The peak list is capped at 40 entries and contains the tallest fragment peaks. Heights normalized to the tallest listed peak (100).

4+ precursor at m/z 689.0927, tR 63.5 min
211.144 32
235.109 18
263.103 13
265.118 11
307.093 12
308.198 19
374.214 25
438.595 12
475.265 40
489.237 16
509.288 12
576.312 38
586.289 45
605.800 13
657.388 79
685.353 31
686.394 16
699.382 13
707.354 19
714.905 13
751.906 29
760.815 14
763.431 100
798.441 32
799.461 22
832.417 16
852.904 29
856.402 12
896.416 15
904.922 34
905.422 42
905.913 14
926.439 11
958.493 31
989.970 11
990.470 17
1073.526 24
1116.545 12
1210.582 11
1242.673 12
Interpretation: IPPIYDVFPSYFH[Carbamidomethyl]NGEIMTTAQR
Certainty: 20%
Competing matches: IPPIYDVFPSYFHNGE[Carbamidomethyl]IMTTAQR (confidence 15%); something unlisted (confidence 65%)
Positional isomers that this scan does not fully resolve.
Fragment annotation for the first candidate: internal PPIYD at 586.289, y15 2+ isotope at 905.422, y4 at 475.265, y5 at 576.312, y15 2+ at 904.922, b7 at 798.441, b2 at 211.144, internal PPIYDV at 685.353, y3 at 374.214, b3 at 308.198, y6 at 707.354, internal PIYD at 489.237, y15-NH3 2+ at 896.416, b6 at 699.382, y14 2+ at 856.402

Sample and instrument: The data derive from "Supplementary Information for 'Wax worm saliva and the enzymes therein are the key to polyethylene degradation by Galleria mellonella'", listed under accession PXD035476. Organism of origin: Galleria mellonella. Conditions of this sample: material: saliva; time: larva; medium: beeswax. Digestion enzyme: trypsin. The instrument used was Q Exactive HF.